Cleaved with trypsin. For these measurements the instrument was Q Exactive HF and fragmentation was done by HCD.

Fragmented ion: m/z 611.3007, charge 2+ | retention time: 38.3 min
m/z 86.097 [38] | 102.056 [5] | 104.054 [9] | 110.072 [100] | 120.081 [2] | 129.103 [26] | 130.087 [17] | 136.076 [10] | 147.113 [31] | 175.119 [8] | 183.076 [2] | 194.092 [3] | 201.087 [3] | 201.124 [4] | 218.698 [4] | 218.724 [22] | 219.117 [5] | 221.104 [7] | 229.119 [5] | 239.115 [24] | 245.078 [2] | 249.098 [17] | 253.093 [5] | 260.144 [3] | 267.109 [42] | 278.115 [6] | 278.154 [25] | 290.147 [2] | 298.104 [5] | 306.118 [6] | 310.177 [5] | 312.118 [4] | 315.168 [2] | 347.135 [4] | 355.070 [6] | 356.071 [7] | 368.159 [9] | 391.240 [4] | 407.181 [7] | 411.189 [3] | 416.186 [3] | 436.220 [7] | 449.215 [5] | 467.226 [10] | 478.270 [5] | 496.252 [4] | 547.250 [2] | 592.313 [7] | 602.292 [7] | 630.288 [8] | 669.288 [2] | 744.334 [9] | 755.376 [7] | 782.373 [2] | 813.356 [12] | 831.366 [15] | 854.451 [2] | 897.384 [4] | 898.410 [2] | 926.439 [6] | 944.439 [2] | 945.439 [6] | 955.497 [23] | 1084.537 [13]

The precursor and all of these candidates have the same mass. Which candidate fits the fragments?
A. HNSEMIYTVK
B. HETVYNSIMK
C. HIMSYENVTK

It's B: HETVYNSIMK. Compare the matched b and y ions: 2 for A, 16 for B and 2 for C.

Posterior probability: 0.99
Fragment annotation:
m/z 86.097: imm L/I
m/z 102.056: imm E
m/z 104.054: imm M
m/z 110.072: imm H
m/z 129.103: y1-H2O
m/z 130.087: y1-NH3
m/z 136.076: imm Y
m/z 147.113: y1
m/z 201.124: int. TV
m/z 239.115: a2
m/z 249.098: b2-H2O
m/z 260.144: y2-H2O
m/z 267.109: b2
m/z 278.115: int. YN
m/z 278.154: y2
m/z 315.168: int. NSI
m/z 368.159: b3
m/z 391.240: y3
m/z 407.181: b7-H2O++
m/z 416.186: b7++
m/z 449.215: b4-H2O
m/z 467.226: b4
m/z 478.270: y4
m/z 592.313: y5
m/z 602.292: precursor-H2O++
m/z 630.288: b5
m/z 744.334: b6
m/z 755.376: y6
m/z 813.356: b7-H2O
m/z 831.366: b7
m/z 854.451: y7
m/z 926.439: b8-H2O
m/z 955.497: y8
m/z 1084.537: y9